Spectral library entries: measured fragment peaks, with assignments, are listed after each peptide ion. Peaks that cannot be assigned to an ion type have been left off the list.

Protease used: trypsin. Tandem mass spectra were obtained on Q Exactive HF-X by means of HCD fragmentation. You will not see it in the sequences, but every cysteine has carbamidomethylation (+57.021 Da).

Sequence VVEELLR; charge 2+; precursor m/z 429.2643
(171.15 724) "a2"
(175.12 134) "y1"
(199.15 217) "b2"
(288.21 57) "y2"
(401.29 85) "y3"
(530.34 191) "y4"
(641.37 84) "y5-H2O"
(659.38 1000) "y5"
(758.45 217) "y6"
Probability correct: 99%